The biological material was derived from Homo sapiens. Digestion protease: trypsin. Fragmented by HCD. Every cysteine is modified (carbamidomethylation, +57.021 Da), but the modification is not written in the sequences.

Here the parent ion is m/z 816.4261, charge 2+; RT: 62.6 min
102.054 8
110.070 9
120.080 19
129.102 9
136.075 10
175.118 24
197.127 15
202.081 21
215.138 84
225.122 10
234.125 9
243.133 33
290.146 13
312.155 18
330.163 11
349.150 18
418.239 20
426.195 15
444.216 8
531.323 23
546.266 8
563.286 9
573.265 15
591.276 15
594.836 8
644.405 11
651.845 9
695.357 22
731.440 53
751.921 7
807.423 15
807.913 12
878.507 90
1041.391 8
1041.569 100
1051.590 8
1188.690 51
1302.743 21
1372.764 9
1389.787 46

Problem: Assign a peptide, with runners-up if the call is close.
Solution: ELSNFYFSIIKDR
Probability: 99%
Alternatives: none in contention

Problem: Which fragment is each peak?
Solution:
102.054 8 a1
110.070 9 n/a
120.080 19 F immonium
129.102 9 n/a
136.075 10 Y immonium
175.118 24 y1
197.127 15 n/a
202.081 21 int(SN)
215.138 84 a2
225.122 10 b2-H2O
234.125 9 n/a
243.133 33 b2
290.146 13 y2
312.155 18 b3-H2O
330.163 11 b3
349.150 18 int(SNF)
418.239 20 y3
426.195 15 b4-H2O
444.216 8 n/a
531.323 23 y4
546.266 8 n/a
563.286 9 n/a
573.265 15 b5-H2O
591.276 15 b5
594.836 8 n/a
644.405 11 y5
651.845 9 y10++
695.357 22 y11++
731.440 53 y6
751.921 7 n/a
807.423 15 prec-H2O++
807.913 12 prec-NH3++
878.507 90 y7
1041.391 8 n/a
1041.569 100 y8
1051.590 8 n/a
1188.690 51 n/a
1302.743 21 n/a
1372.764 9 n/a
1389.787 46 n/a

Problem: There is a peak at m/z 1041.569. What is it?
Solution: The identity of the m/z 1041.569 peak is y8: the last 8 residues (YFSIIKDR), charge 1+.

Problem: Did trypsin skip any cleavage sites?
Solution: Count: 1. Location: after K11.

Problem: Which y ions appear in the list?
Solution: y1, y2, y3, y4, y5, y6, y7, y8, y10 and y11.

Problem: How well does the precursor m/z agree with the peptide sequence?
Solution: The error is +1.3 ppm relative to the theoretical m/z of 816.4250.